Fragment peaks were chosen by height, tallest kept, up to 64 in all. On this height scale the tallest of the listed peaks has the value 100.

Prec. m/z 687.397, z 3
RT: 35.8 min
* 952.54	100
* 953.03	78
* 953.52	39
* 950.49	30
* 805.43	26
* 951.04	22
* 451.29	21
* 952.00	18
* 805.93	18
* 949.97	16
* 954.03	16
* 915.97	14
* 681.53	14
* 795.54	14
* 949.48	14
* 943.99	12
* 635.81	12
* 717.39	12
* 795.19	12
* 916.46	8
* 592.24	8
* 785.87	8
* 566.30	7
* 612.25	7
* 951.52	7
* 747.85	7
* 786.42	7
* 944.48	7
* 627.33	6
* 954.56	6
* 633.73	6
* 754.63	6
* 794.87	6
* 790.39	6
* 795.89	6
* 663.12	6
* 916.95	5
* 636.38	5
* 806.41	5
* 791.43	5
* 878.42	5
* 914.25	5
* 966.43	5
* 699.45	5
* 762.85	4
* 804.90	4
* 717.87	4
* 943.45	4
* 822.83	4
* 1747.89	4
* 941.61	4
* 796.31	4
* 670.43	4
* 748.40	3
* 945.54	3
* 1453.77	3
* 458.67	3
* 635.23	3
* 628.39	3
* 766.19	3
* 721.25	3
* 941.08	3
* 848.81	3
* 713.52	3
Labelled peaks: 451.29 y1 +K(tmtpro), 566.30 y2 +D, 635.81 y6++, 717.39 y7++ +Y, 785.87 y8++ +H, 627.33 b3 +(tmtpro)-GQH, 790.39 b4 +Y, 747.85 b8++, 805.43 b9++ +D, 916.46 b6-H2O, 681.53 parent-H2O+++, 628.39 b3 M+1
ID: (tmtpro)-GQHYSGQK(tmtpro)DK(tmtpro)
Confidence: 0.99
Explained intensity: 18%
Precursor neutral mass: 2059.169 Da

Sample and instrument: The sample was taken from Macaca mulatta. Conditions of this sample: run type: fraction series; material: seminal fluid; mixed conditions: pre-THC, moderate THC, heavy THC and post-discontinuation samples plus pooled reference. Proteolysis was carried out with trypsin. Analysis was carried out on Orbitrap Fusion. Fragments were measured at unit resolution, so match them within 0.5 m/z.